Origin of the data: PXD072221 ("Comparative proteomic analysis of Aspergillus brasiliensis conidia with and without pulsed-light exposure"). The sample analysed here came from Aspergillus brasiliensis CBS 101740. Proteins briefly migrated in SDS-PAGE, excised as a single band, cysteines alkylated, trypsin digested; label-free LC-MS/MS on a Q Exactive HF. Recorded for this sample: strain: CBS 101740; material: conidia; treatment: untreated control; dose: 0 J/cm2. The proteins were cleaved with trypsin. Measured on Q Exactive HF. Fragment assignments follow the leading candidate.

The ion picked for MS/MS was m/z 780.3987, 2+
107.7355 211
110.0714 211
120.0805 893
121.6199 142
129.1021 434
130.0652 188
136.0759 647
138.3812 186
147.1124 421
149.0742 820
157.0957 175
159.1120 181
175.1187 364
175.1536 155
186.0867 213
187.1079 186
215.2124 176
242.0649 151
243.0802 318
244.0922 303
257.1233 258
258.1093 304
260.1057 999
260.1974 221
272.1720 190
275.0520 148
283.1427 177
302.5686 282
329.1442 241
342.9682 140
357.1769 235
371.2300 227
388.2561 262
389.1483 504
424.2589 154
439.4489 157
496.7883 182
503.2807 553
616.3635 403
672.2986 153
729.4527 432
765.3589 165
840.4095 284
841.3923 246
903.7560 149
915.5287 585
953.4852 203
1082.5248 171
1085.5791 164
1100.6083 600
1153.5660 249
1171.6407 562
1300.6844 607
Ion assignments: y1-H2O 129.1021; y1 147.1124; internal GQ 186.0867; b2-NH3 243.0802; internal DQ 244.0922; internal AGQ 257.1233; internal QE 258.1093; b2 260.1057; y2 260.1974; internal QEA 329.1442; internal LDQ 357.1769; y3-NH3 371.2300; y3 388.2561; b3 389.1483; y4 503.2807; y5 616.3635; y6 729.4527; y7 915.5287; y9 1100.6083; y10 1171.6407; y11 1300.6844
Proposed peptide: MQEAGQWLLDQLK
Probability: 99%
Other candidates: none
Mods: none | Calculated monoisotopic mass: 1558.7814 Da | Intensity explained: 52% | Bonds covered: 10 of 12 | Observed mass: 1558.783 Da | Stretches of unproven order: M1-Q2, G5-Q6